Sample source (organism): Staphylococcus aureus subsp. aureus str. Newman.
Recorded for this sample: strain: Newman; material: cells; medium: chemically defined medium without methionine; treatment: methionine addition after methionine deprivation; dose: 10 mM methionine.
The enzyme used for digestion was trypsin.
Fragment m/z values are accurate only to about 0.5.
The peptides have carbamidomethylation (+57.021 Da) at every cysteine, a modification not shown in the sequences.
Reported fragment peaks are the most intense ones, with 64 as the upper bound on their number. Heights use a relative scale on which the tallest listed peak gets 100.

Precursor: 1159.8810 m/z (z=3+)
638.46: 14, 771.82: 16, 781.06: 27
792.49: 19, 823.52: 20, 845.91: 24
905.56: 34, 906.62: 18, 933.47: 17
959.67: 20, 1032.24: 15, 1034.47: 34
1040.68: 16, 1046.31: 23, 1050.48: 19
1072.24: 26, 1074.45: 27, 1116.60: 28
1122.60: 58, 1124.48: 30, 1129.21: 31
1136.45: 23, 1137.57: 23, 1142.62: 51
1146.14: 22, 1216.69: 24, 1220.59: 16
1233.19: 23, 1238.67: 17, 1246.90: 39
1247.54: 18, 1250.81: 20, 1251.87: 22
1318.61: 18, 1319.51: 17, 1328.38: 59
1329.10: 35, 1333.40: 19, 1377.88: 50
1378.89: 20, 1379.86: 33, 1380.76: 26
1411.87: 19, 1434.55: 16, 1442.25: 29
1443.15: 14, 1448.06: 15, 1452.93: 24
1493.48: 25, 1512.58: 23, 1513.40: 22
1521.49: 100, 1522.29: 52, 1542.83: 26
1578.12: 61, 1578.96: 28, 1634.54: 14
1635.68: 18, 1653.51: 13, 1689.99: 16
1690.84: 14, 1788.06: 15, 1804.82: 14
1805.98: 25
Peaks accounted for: 1521.49 y26²⁺; 1578.12 y27²⁺; 1328.38 y22²⁺; 1122.60 y29³⁺; 1377.88 y23²⁺; 1246.90 y21²⁺; 905.56 y8; 1034.47 y9; 1379.86 y12; 1124.48 y19²⁺; 1442.25 y24²⁺; 1072.24 y18-H2O²⁺; 1542.83 y13; 1380.76 y12 13C; 959.67 y16²⁺ or b17-H2O²⁺; 823.52 b8; 1250.81 y11; 1050.48 b18²⁺; 792.49 y7; 906.62 y8 13C; 1689.99 y14; 1690.84 y14 13C; 1804.82 y15; 1634.54 y28²⁺; 1653.51 b29-H2O²⁺
Rank 1: LPIIGTEVYDESNEIDFYEDTEINGSHIEK(+8.01) (confidence 99%)
Chemical formula: C147[13C]6H229N33[15N]2O57
Theoretical neutral mass: 3476.6239 Da
Precursor error: -0.8 ppm
Share of listed intensity explained: 47%
Cleavages seen: 17 of 29
Protein: Cell division protein FtsA (ftsA, P63764)
Position in protein: 78-107
Observed mass: 3476.621 Da
Order not fixed by the main ion series: G5-T6, D10-E11, S12-I15, D20-T21, N24-K30